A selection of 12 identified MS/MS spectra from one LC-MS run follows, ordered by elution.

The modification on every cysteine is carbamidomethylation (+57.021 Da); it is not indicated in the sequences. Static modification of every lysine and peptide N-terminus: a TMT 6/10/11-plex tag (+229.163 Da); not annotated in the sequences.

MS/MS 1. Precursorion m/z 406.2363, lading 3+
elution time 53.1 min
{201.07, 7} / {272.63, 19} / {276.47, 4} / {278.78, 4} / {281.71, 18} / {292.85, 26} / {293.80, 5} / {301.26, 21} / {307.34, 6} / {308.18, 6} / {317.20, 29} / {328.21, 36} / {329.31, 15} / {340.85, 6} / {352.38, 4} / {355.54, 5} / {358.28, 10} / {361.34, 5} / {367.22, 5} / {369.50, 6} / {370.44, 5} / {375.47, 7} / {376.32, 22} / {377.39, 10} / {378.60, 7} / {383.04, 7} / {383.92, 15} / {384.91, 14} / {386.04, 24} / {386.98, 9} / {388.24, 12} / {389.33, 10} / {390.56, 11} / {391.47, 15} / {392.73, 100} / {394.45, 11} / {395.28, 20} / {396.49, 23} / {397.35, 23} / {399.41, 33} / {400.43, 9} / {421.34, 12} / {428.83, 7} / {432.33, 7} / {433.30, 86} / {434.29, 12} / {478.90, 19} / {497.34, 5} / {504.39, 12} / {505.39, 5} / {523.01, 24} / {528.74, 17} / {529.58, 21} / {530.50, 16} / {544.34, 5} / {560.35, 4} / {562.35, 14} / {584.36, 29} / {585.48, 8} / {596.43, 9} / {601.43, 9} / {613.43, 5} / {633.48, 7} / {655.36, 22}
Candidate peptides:
1. QPEAEGK (99%)
Mods: only the fixed ones
Precursor mass error: +0.5 ppm
Intensity explained: 40%
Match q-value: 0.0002
Species: Synechococcus elongatus
Ion assignments: 317.20: y4(2+), 328.21: b4(2+), 358.28: b1 or y1-H2O, 376.32: y1, 392.73: b5(2+), 421.34: b6(2+) or y6-H2O(2+), 433.30: y2, 434.29: y2 M+1, 544.34: y3-H2O, 562.35: y3, 584.36: b3, 585.48: b3 M+1, 633.48: y4, 655.36: b4

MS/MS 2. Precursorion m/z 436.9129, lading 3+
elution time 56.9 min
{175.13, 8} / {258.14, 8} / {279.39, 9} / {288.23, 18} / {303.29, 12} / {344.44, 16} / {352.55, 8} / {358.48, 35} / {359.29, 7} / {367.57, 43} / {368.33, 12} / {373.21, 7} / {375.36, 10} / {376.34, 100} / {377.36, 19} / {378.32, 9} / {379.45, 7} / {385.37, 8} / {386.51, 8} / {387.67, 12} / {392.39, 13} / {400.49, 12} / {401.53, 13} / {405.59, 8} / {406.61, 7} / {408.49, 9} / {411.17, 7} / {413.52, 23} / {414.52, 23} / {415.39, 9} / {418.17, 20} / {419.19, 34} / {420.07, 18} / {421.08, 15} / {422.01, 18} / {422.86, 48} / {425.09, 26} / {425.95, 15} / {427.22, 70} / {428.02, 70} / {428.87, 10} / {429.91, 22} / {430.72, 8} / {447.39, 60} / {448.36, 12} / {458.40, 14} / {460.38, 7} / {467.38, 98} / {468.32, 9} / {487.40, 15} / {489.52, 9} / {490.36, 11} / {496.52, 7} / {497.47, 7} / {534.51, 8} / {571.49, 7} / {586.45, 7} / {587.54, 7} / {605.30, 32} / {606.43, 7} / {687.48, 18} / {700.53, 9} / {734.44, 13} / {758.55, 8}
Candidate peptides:
1. M(ox)LDEQAK (99%)
Mods: oxidation on M1
Precursor mass error: +0.6 ppm
Intensity explained: 27%
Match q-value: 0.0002
Ion assignments: 367.57: b4(2+), 376.34: y1, 422.86: b5-H2O(2+), 447.39: y2, 448.36: y2 M+1, 490.36: b2, 605.30: b3, 606.43: b3 M+1, 734.44: b4

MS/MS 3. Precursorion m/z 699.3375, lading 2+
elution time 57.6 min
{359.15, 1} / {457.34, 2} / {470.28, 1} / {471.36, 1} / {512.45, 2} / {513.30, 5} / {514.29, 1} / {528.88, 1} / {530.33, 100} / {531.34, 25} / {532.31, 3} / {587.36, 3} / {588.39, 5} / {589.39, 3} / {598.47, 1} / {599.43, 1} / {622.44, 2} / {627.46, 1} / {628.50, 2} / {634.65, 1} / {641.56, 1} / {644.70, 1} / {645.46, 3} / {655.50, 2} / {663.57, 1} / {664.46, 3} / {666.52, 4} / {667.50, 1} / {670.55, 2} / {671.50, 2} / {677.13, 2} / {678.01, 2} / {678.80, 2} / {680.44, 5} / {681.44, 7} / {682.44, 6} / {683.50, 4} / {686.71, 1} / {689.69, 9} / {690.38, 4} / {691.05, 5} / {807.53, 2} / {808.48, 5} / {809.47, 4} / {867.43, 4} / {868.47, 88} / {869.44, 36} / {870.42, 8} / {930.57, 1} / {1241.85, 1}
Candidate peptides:
1. TYQMDPGNSR (90%)
Mods: only the fixed ones
Precursor mass error: -0.3 ppm
Intensity explained: 69%
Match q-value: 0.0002
Species: Synechococcus elongatus
Ion assignments: 513.30: y5-NH3, 514.29: y5-NH3 M+1, 530.33: y5, 531.34: y5 M+1, 645.46: y6, 690.38: precursor-H2O(2+), 868.47: b5, 869.44: b5 M+1

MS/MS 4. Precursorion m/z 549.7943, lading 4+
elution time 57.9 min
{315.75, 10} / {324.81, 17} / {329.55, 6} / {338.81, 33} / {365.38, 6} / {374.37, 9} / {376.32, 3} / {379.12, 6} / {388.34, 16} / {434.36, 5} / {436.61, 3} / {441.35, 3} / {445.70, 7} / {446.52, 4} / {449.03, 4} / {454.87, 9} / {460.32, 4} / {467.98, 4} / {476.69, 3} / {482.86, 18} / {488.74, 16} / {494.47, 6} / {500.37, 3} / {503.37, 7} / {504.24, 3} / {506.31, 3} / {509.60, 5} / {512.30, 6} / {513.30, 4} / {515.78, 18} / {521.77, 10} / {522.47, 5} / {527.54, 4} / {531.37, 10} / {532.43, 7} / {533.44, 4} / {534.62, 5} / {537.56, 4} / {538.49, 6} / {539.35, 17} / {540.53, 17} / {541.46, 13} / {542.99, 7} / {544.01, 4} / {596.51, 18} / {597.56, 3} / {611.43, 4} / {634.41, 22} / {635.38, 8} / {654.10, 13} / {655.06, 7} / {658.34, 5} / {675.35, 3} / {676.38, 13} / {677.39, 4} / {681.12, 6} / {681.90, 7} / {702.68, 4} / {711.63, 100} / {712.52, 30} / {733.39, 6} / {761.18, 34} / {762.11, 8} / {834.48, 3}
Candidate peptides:
1. HGDHVDDKTVSLCVR (99%)
Mods: only the fixed ones
Precursor mass error: -1.9 ppm
Intensity explained: 46%
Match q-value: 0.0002
Species: Synechococcus elongatus
Ion assignments: 338.81: b4(2+), 388.34: b5(2+), 434.36: y3, 521.77: b10(3+), 539.35: b3, 596.51: y8(2+), 634.41: y5, 635.38: y5 M+1, 654.10: y9(2+), 676.38: b4, 677.39: b4 M+1, 711.63: y10(2+), 733.39: y6, 761.18: y11(2+), 834.48: y7

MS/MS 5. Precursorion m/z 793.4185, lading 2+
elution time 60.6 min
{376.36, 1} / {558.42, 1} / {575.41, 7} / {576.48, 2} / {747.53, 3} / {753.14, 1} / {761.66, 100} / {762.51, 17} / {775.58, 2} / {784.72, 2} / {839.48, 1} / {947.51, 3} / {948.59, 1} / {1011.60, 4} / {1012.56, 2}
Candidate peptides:
1. YGM(ox)LEGDQAK (90%)
Mods: oxidation on M3
Precursor mass error: +0.1 ppm
Intensity explained: 16%
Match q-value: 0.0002
Species: Synechococcus elongatus
Ion assignments: 376.36: y1, 558.42: y3-NH3, 575.41: y3, 576.48: y3 M+1, 747.53: y5, 784.72: precursor-H2O(2+), 839.48: b5, 1011.60: b7, 1012.56: b7 M+1

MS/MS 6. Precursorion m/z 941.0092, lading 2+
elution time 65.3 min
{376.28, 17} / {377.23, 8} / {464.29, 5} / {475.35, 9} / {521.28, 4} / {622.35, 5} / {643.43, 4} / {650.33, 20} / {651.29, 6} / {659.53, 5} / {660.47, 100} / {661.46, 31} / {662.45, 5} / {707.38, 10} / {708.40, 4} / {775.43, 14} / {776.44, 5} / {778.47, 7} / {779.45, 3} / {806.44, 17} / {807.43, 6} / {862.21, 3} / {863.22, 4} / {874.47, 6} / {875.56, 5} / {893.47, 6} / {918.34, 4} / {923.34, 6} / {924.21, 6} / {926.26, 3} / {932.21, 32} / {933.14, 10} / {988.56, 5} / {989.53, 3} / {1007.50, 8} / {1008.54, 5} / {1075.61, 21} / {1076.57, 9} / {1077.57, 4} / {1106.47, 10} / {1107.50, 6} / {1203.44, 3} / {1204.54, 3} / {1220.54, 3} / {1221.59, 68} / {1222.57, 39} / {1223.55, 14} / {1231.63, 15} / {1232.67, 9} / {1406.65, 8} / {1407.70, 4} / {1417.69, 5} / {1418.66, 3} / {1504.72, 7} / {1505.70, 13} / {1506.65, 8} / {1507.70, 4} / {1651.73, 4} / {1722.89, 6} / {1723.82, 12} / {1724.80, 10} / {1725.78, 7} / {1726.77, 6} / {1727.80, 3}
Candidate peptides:
1. FSGEGVSNVDGQVK (99%)
Mods: only the fixed ones
Precursor mass error: -0.4 ppm
Intensity explained: 81%
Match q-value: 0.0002
Species: Synechococcus elongatus
Ion assignments: 376.28: y1, 377.23: b1, 464.29: b2, 475.35: y2, 521.28: b3, 622.35: a4, 643.43: y4-NH3, 650.33: b4, 651.29: b4 M+1, 660.47: y4, 661.46: y4 M+1, 707.38: b5, 708.40: b5 M+1, 775.43: y5, 776.44: y5 M+1, 778.47: a6, 806.44: b6, 807.43: b6 M+1, 874.47: y6, 893.47: b7, 932.21: precursor-H2O(2+), 988.56: y7, 1007.50: b8, 1008.54: b8 M+1, 1075.61: y8, 1076.57: y8 M+1, 1106.47: b9, 1107.50: b9 M+1, 1204.54: b10-NH3, 1221.59: b10, 1222.57: b10 M+1, 1231.63: y10, 1232.67: y10 M+1, 1406.65: b12, 1407.70: b12 M+1, 1417.69: y12, 1418.66: y12 M+1, 1504.72: y13, 1505.70: b13, 1506.65: b13 M+1

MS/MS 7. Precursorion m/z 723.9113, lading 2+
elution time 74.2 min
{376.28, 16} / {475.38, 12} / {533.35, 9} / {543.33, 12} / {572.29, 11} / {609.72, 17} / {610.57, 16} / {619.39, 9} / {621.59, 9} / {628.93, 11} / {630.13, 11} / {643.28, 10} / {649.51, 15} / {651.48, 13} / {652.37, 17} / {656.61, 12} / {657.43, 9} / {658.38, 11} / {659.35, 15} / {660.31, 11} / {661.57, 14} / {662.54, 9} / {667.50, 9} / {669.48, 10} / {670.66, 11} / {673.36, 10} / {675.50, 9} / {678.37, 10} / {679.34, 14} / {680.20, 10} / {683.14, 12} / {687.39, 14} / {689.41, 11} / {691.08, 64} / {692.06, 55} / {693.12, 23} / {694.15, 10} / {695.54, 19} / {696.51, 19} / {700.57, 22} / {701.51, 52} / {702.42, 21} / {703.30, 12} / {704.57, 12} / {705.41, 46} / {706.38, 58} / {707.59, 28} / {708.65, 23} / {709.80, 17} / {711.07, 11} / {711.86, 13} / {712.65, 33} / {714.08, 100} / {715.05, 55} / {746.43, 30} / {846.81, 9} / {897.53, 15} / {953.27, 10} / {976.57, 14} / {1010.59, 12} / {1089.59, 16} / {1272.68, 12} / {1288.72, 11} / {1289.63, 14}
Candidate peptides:
1. QLTEPVIFDR (99%)
Mods: only the fixed ones
Precursor mass error: -0.0 ppm
Intensity explained: 17%
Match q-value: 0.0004
Ion assignments: 572.29: b3, 649.51: y5, 673.36: a4, 701.51: b4, 702.42: b4 M+1, 746.43: y6, 897.53: b6, 976.57: y8, 1010.59: b7, 1089.59: y9, 1272.68: b9

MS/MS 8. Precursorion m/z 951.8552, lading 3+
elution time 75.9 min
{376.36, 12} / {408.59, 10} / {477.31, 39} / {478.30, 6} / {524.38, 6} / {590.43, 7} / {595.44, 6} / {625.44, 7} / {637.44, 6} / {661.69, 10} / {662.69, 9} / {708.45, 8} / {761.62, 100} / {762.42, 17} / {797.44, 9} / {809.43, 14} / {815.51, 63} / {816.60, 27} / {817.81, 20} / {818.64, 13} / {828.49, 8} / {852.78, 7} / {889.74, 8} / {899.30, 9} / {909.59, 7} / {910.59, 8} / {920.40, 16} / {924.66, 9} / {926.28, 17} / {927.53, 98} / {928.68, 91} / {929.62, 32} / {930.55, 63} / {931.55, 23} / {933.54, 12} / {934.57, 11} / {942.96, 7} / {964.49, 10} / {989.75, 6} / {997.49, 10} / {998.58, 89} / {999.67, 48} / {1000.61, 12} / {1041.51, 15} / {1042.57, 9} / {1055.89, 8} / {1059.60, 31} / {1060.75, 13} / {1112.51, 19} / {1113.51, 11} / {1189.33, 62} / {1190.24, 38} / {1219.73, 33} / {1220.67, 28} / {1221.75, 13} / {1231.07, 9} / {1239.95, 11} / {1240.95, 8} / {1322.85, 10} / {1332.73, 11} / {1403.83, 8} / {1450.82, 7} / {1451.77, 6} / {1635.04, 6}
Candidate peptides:
1. IAQGQTVAPNLQALCEDPQITK (99%)
Mods: only the fixed ones
Precursor mass error: -1.2 ppm
Intensity explained: 64%
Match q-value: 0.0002
Species: Synechococcus elongatus
Ion assignments: 376.36: y1, 477.31: y2, 478.30: y2 M+1, 524.38: b3-H2O, 590.43: y3, 661.69: b11(2+), 761.62: b13(2+), 797.44: y5-H2O, 809.43: b14-H2O(2+) or b14-NH3(2+), 815.51: y5, 816.60: y5 M+1, 828.49: b6, 909.59: b7-H2O, 910.59: b7-NH3, 927.53: b7, 930.55: y6, 931.55: y6 M+1, 964.49: y15(2+), 998.58: b8, 999.67: b8 M+1, 1041.51: y7-H2O, 1059.60: y7, 1060.75: y7 M+1, 1189.33: b20(2+), 1219.73: y8, 1239.95: b21(2+), 1322.85: b11, 1332.73: y9, 1403.83: y10, 1450.82: b12, 1451.77: b12 M+1, 1635.04: b14

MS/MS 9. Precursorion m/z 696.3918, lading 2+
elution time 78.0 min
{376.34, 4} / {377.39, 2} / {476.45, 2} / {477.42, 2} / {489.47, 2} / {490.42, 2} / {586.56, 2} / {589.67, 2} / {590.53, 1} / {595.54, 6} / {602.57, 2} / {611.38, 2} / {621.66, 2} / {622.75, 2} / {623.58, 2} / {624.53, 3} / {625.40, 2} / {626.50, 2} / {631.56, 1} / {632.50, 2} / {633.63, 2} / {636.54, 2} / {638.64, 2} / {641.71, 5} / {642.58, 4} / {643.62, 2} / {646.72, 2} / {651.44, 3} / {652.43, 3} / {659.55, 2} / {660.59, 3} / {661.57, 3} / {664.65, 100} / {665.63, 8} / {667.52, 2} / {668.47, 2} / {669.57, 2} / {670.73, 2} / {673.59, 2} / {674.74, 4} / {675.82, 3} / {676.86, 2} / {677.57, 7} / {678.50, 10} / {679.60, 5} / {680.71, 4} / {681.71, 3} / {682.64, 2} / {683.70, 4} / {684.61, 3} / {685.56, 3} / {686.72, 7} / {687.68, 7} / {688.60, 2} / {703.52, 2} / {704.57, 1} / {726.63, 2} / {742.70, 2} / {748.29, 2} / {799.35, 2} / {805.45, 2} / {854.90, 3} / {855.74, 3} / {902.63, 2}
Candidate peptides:
1. M(ox)IAEILEATR (90%)
Mods: oxidation on M1
Precursor mass error: -0.2 ppm
Intensity explained: 0%
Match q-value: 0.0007
Ion assignments: no ion series assigned

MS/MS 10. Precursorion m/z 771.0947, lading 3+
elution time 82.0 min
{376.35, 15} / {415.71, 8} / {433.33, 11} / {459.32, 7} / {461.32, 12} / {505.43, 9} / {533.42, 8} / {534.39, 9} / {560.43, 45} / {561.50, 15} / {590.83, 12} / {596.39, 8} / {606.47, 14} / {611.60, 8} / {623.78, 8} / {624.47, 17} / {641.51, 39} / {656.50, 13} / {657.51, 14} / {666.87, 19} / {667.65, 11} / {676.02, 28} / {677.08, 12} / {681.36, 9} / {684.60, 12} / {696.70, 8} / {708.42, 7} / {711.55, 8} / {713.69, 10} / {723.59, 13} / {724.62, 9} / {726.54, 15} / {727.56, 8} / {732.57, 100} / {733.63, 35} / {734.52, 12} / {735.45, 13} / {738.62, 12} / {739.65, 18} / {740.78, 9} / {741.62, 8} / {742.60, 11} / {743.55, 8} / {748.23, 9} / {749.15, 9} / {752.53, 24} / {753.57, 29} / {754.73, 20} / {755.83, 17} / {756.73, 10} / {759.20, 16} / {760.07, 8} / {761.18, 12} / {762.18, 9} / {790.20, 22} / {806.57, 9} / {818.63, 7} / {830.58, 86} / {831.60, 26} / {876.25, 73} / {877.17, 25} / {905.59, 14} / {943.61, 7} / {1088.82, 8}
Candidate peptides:
1. SYLAAAVQM(ox)TSLPDLEK (99%)
Mods: oxidation on M9
Precursor mass error: +3.3 ppm
Intensity explained: 35%
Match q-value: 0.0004
Species: Synechococcus elongatus
Ion assignments: 376.35: y1, 415.71: y5(2+), 505.43: y2, 590.83: b9(2+), 641.51: b10(2+), 732.57: b12-H2O(2+), 735.45: b5, 753.57: y11(2+), 790.20: b13(2+), 806.57: b6, 830.58: y5, 831.60: y5 M+1, 905.59: b7, 943.61: y6

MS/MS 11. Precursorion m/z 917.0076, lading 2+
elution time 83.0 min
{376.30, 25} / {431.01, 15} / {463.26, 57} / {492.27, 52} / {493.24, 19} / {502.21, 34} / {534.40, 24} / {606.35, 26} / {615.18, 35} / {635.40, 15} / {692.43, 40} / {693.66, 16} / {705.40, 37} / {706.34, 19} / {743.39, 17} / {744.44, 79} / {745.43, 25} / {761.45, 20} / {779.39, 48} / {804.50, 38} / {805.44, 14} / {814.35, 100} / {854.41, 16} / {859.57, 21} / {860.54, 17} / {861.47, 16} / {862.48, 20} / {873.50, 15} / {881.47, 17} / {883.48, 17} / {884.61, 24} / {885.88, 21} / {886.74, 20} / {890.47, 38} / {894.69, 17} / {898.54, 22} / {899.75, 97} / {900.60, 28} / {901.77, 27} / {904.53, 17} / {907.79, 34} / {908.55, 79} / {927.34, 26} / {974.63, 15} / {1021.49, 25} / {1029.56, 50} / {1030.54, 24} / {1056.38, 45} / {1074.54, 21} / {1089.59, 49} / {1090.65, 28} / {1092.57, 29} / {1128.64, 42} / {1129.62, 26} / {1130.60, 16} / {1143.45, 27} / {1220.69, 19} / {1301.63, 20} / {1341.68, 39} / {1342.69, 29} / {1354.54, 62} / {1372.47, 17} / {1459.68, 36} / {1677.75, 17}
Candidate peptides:
1. FDNVVGLDAAATAIAR (90%)
Mods: only the fixed ones
Precursor mass error: +0.6 ppm
Intensity explained: 34%
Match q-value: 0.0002
Species: Synechococcus elongatus
Ion assignments: 492.27: b2, 493.24: b2 M+1, 606.35: b3, 705.40: b4, 706.34: b4 M+1, 744.44: y8, 745.43: y8 M+1, 804.50: b5, 805.44: b5 M+1, 859.57: y9, 861.47: b6, 907.79: precursor-H2O(2+), 974.63: b7, 1029.56: y11, 1030.54: y11 M+1, 1089.59: b8, 1090.65: b8 M+1, 1128.64: y12, 1129.62: y12 M+1, 1341.68: y14, 1342.69: y14 M+1

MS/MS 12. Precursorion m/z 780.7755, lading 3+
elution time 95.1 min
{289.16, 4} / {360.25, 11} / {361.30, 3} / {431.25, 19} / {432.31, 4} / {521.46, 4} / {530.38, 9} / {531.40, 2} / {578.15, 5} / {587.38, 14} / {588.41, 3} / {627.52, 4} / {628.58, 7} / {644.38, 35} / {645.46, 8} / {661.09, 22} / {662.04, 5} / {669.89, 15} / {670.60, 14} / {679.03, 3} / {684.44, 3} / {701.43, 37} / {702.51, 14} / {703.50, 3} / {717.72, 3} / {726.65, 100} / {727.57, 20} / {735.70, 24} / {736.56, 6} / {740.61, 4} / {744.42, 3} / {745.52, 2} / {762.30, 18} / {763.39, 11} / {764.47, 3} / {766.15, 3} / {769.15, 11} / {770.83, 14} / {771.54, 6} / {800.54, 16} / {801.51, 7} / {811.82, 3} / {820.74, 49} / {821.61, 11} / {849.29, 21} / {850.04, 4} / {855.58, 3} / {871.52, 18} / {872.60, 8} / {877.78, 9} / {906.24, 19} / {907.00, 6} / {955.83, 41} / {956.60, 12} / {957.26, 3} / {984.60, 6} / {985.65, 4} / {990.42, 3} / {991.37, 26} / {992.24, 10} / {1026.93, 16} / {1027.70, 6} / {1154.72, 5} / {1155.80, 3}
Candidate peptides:
1. AIAAALDEGLTTIAVGGGVAANR (99%)
Mods: only the fixed ones
Precursor mass error: +1.5 ppm
Intensity explained: 73%
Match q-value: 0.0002
Species: Synechococcus elongatus
Ion assignments: 289.16: y2, 360.25: y3, 361.30: y3 M+1, 431.25: y4, 432.31: y4 M+1, 530.38: y5, 531.40: y5 M+1, 587.38: y6, 588.41: y6 M+1, 627.52: b5, 628.58: b11(2+), 644.38: y7, 645.46: y7 M+1, 669.89: b12-H2O(2+) or y15-H2O(2+), 684.44: y8-NH3, 701.43: y8, 702.51: y8 M+1, 726.65: b13-H2O(2+), 735.70: b13(2+), 740.61: b6, 770.83: b14(2+), 800.54: y9, 801.51: y9 M+1, 820.74: b15(2+), 849.29: b16(2+), 855.58: b7, 871.52: y10, 872.60: y10 M+1, 877.78: b17(2+), 906.24: b18(2+), 955.83: b19(2+), 991.37: b20(2+), 1026.93: b21(2+), 1154.72: b10, 1155.80: b10 M+1

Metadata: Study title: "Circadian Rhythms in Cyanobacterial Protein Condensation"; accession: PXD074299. The sample under study is from Synechococcus elongatus PCC 7942 = FACHB-805. The study asks how the circadian clock controls glycogen metabolism in the cyanobacterium Synechococcus elongatus PCC 7942, focusing on rhythmic condensation of glycogen synthase GlgA. Cells collected at dawn and dusk were separated into insoluble pellet and soluble supernatant fractions, and their proteomes were compared by TMT-labelled quantitative proteomics. The sample: strain: PCC 7942; time: dawn; extract: soluble supernatant fraction. Proteins were cut into peptides with trypsin. The measurements used Orbitrap Fusion Lumos as the mass spectrometer and CID for fragmentation. Low-resolution MS/MS; allow 0.5 m/z on fragment masses.